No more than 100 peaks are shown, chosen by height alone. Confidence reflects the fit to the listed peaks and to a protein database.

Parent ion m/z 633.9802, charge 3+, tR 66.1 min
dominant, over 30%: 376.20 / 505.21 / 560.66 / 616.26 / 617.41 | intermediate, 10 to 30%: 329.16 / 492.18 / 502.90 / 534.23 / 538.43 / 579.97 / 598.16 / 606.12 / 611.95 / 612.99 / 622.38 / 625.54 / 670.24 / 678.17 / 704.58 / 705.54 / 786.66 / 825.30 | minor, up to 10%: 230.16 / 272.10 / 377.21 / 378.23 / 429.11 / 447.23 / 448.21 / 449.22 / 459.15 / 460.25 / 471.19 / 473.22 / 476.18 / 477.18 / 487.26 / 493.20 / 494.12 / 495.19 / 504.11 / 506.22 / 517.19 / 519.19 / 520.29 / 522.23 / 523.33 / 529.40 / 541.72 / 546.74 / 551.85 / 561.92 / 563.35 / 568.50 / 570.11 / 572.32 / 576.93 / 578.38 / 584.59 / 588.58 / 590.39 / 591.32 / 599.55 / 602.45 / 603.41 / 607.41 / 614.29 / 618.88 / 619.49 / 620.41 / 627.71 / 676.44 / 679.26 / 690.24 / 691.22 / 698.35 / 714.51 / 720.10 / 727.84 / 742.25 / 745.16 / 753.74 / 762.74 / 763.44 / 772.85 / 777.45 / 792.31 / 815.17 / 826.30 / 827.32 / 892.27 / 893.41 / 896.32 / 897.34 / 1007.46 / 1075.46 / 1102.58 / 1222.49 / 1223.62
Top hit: [TMT6plex]-AALEQDM[Oxidation]AFWYGPR, 90%
Calculated monoisotopic mass: 1898.9188 Da
Matched intensity: 24%
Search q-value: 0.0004
Measured neutral mass: 1898.919 Da
Residues the ladder does not order: A1-E4, P13-R14
Labelled peaks:
mz,ion
272.10,y2
329.16,y3
492.18,y4
493.20,y4 13C
502.90,b7 2+
522.23,y8 2+
538.43,b8 2+
579.97,y9 2+
611.95,b9 2+
614.29,b4
678.17,y5
679.26,y5 13C
704.58,b10 2+
742.25,b5
786.66,b11 2+
815.17,b12 2+
825.30,y6
826.30,y6 13C
896.32,y7
1075.46,b8
1222.49,b9

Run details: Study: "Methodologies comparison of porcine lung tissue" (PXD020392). Sample species: Sus scrofa domesticus. Experimental condition: material: lung tissue; tmt mix: control and hydrogen sulfide inhalation lung samples; fraction: fraction 4. Protein cleavage by trypsin. Measured on Orbitrap Fusion Lumos (CID). The fragment scans are low resolution (about ±0.5 m/z).